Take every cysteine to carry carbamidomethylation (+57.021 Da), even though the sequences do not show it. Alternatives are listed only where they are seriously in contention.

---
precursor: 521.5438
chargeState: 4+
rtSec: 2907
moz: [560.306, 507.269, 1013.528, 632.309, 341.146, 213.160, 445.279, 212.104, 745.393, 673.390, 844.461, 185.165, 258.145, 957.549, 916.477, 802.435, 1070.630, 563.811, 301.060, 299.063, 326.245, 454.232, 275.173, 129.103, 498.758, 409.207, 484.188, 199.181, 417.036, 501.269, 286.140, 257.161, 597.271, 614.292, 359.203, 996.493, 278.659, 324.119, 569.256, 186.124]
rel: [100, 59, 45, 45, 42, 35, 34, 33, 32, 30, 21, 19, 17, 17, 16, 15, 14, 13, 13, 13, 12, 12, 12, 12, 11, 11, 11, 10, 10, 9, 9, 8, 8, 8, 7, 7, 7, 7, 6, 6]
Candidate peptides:
#1 GKDLSMIVLLPNEIDGLQK, 99%
Elemental formula: C92H159N23O29S
Calculated monoisotopic mass: 2082.1395 Da
Mass error: +3.2 ppm
Measured neutral mass: 2082.146 Da
Stretches of unproven order: G1-K2, D3-S5, G16-L17, Q18-K19
Fragment ions:
m/z 275.17: y2
m/z 445.28: y4
m/z 560.31: y5
m/z 673.39: y6
m/z 802.44: y7
m/z 916.48: y8
m/z 1013.53: y9
m/z 507.27: y9++
m/z 563.81: y10++
m/z 186.12: b2
m/z 501.27: b5
m/z 632.31: b6
m/z 745.39: b7
m/z 844.46: b8
m/z 957.55: b9
m/z 1070.63: b10
m/z 129.10: y1-H2O
m/z 257.16: y2-H2O
m/z 258.15: y2-NH3
m/z 498.76: y9-NH3++
m/z 185.17: int. IV-CO
m/z 212.10: int. PN
m/z 213.16: int. IV
m/z 286.14: int. IDG
m/z 326.25: int. IVL
m/z 341.15: int. PNE
m/z 454.23: int. LPNE
m/z 569.26: int. PNEID

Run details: The specimen is from Homo sapiens. Proteolysis: trypsin. Fragmentation mode: HCD.